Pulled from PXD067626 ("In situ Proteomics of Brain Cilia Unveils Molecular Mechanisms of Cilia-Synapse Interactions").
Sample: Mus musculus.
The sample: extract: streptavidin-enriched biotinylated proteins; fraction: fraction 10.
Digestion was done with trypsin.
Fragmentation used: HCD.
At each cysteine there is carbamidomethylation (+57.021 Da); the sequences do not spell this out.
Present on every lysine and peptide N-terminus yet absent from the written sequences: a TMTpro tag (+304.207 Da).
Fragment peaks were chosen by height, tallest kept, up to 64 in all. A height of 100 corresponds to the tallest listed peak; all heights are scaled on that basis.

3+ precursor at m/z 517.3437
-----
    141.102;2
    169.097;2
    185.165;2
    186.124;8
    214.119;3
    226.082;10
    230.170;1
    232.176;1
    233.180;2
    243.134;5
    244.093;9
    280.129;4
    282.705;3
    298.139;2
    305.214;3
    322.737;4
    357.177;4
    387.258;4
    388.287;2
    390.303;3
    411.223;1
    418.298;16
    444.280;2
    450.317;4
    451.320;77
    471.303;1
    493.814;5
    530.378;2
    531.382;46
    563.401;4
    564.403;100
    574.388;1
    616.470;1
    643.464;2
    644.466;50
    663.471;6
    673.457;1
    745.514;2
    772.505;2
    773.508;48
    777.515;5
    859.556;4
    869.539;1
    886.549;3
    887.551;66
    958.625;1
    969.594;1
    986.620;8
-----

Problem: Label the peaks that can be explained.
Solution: 451.320 is y1 +K, 564.403 is y2 +L, 282.705 is y2^2, 663.471 is y3 +V, 777.515 is y4 +N, 418.298 is b1 +I, 531.382 is b2 +L, 644.466 is b3 +L, 773.508 is b4 +E, 887.551 is b5 +N, 986.620 is b6 +V, 869.539 is b5-H2O, 969.594 is b6-NH3, 390.303 is a1, 616.470 is a3, 745.514 is a4, 859.556 is a5, 958.625 is a6, 186.124 is int NV-CO, 214.119 is int NV, 226.082 is int EN-H2O, 243.134 is int LE, 244.093 is int EN, 357.177 is int LEN, 305.214 is tag ion

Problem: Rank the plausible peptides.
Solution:
* ILLENVLK (prob. 99%)

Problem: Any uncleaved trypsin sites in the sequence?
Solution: Missed cleavages: none.